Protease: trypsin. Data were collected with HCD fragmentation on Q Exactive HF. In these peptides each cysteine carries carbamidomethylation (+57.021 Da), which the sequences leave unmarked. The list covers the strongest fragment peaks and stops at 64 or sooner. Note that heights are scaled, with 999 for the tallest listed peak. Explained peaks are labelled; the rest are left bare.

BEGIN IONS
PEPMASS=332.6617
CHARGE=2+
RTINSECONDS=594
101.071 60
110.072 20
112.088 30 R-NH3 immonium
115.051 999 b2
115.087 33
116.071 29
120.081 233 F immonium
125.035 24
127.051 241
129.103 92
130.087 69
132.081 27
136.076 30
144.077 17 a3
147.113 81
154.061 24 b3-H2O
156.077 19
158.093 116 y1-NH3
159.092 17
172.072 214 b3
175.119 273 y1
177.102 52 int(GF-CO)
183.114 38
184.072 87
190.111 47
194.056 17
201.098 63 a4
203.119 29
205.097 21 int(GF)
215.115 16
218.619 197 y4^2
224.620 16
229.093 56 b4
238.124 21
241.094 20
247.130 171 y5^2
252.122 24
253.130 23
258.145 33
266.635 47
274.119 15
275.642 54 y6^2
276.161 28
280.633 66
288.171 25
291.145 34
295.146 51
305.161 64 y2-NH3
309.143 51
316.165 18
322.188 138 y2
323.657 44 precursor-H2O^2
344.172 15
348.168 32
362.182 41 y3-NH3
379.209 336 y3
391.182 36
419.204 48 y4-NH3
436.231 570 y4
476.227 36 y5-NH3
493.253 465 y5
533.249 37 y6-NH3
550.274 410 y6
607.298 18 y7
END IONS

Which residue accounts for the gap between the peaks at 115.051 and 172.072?
Subtraction gives 57.021, which matches the residue mass of glycine (G) (57.021).

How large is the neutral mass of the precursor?
M = (m/z − 1.00728) × 2 = 663.309 Da.

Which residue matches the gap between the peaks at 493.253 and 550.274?
Gap of 57.021 observed, consistent with residue mass 57.021 for glycine (G).

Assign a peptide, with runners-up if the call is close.
GGGGGGFR
Assignment confidence: 0.85